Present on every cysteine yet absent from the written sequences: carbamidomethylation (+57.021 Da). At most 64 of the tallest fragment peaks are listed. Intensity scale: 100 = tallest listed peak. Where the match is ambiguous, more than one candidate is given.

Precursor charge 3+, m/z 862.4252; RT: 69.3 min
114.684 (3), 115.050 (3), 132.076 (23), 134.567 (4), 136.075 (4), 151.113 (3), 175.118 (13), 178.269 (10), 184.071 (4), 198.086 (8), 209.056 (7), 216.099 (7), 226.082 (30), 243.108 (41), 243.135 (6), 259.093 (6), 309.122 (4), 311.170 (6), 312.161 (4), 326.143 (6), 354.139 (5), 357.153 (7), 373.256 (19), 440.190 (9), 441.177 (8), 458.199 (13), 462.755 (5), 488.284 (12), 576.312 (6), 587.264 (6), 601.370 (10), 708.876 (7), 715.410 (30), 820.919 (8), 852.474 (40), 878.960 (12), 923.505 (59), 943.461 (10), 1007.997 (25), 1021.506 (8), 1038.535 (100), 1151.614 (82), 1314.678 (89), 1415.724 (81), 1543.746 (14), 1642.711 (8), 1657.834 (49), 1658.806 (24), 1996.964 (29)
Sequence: NQNTIEEVNQTYIDAHNIDVVR
Probability: 99%
Next best: n/a
Chemical formula: C109H173N33O40
Precursor error: +0.8 ppm
Matched intensity: 83%
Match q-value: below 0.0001
Taxon: Staphylococcus aureus
Precursor neutral mass: 2584.254 Da
Residues whose order the peaks leave open: N1-Q2, N9-Q10
Peak assignments:
  136.08 imm(Y)
  175.12 y1
  198.09 internal NT-H2O
  216.10 internal NT
  226.08 b2-NH3
  243.11 b2
  243.14 internal IE
  259.09 internal EE
  357.15 b3
  373.26 y3
  440.19 b4-H2O
  441.18 b4-NH3
  458.20 b4
  488.28 y4
  576.31 y10++
  601.37 y5
  715.41 y6
  852.47 y7
  878.96 y15++
  923.51 y8
  1008.00 y17++
  1021.51 y9-NH3
  1038.54 y9
  1151.61 y10
  1314.68 y11
  1415.72 y12
  1657.83 y14
  1996.96 y17-H2O

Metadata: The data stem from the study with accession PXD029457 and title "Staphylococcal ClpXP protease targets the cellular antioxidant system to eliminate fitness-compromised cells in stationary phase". Sample organism: Staphylococcus aureus. Enzymatic digestion was performed using trypsin. Note that the instrument was Orbitrap Fusion Lumos.